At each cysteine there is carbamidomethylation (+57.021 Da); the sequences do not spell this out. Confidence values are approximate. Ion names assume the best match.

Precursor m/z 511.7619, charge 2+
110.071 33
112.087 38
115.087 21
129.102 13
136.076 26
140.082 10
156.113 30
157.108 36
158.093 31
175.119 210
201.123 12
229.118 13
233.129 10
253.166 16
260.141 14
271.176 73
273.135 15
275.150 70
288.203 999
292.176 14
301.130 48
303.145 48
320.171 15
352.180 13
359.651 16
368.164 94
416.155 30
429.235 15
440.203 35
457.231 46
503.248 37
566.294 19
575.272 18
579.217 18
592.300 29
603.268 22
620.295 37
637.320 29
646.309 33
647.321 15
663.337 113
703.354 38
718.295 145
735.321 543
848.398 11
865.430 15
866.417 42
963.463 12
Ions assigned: y1 at 175.119; y2 at 288.203; y4 at 566.294; y5 at 703.354; y5^2+ at 352.180; y6 at 866.417; b2 at 320.171; b3 at 457.231; b4 at 620.295; b5 at 735.321; b5^2+ at 368.164; b6 at 848.398; y1-H2O at 157.108; y1-NH3 at 158.093; y2-NH3 at 271.176; b2-NH3 at 303.145; b3-NH3 at 440.203; b4-NH3 at 603.268; b5-NH3 at 718.295; b5-NH3^2+ at 359.651; a2 at 292.176; a3 at 429.235; a4 at 592.300; precursor-NH3^2+ at 503.248; internal-DI-CO at 201.123; internal-DI at 229.118; internal-YH-CO at 273.135; internal-YH at 301.130; internal-HYD at 416.155; internal-YHYD at 579.217; imm H at 110.071; imm R-NH3 at 112.087; imm Y at 136.076
Match: RYHYDIR, 0.99
Modified residues: none; Theoretical neutral mass: 1021.5094 Da; Error: -0.1 ppm; Matched intensity: 87%; Cleavages seen: 6 of 6; Residues whose order the peaks leave open: none

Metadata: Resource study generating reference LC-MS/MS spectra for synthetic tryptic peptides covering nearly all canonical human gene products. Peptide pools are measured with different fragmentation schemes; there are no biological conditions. Sample conditions: run type: standard. The technique used to fragment the peptides was HCD. These are synthetic peptides, not a digest.